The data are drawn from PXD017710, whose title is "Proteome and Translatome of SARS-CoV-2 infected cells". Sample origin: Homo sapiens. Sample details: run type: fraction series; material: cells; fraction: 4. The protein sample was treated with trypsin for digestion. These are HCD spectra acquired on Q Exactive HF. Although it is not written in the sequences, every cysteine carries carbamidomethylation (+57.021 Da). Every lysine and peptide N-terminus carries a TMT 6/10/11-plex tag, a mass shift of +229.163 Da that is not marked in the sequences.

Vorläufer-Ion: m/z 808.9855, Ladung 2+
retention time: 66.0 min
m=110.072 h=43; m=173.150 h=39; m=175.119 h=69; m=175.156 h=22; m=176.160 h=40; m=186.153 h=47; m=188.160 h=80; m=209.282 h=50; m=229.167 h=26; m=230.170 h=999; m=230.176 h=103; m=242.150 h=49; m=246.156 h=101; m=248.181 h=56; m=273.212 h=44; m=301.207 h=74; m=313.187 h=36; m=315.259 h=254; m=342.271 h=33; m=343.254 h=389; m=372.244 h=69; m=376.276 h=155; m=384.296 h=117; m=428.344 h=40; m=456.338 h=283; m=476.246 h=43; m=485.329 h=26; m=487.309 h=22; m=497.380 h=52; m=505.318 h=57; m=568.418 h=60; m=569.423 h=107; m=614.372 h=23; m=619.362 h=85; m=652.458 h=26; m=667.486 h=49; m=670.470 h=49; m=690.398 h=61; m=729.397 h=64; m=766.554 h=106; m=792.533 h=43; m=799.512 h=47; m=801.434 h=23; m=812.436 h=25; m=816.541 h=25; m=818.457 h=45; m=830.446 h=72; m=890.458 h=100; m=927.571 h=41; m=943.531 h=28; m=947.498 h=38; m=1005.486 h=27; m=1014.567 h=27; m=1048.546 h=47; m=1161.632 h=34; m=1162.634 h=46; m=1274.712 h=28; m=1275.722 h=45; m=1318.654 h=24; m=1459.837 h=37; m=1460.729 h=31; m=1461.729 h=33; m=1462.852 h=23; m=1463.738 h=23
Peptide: IILTEQANEK
Certainty: 99%
Matched intensity: 58%; Backbone bonds with an ion: 9 of 9
Marked peaks: 376.276 (y1 +K), 505.318 (y2 +E), 619.362 (y3 +N), 690.398 (y4 +A), 818.457 (y5 +Q), 947.498 (y6 +E), 1048.546 (y7 +T), 1161.632 (y8 +L), 1274.712 (y9 +I), 343.254 (b1 +I), 456.338 (b2 +I), 569.423 (b3 +L), 670.470 (b4 +T), 799.512 (b5 +E), 927.571 (b6 +Q), 487.309 (y2-18), 801.434 (y5-17), 652.458 (b4-18), 315.259 (a1), 428.344 (a2), 230.170 (intact tag), 1162.634 (y8 M+1)